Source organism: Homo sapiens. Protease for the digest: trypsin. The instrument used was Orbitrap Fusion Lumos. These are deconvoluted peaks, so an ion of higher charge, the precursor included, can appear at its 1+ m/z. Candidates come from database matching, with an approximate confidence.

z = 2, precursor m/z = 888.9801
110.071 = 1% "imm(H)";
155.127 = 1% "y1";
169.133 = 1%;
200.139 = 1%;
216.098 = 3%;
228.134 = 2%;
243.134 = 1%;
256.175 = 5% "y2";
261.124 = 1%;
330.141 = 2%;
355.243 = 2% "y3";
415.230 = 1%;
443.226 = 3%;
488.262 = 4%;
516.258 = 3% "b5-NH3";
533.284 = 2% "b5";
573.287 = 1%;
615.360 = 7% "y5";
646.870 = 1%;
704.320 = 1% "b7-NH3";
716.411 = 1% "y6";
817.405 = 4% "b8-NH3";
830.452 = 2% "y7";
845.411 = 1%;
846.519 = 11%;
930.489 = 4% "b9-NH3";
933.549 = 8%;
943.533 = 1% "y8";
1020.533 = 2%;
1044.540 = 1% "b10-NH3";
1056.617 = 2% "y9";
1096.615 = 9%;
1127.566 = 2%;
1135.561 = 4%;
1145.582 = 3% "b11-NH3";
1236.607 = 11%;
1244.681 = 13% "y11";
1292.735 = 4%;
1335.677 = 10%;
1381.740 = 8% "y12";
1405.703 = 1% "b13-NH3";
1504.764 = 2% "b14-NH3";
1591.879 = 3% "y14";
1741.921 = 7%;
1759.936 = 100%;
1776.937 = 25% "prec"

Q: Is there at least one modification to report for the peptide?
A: Yes. What should be reported: a heavy SILAC label on K16.

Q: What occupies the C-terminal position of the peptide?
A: K, lysine.

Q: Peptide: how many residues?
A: It contains 16 residues.

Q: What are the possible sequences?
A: QGPLHGMLINTPYVTK[Label:13C(6)15N(2)]
Certainty: 99%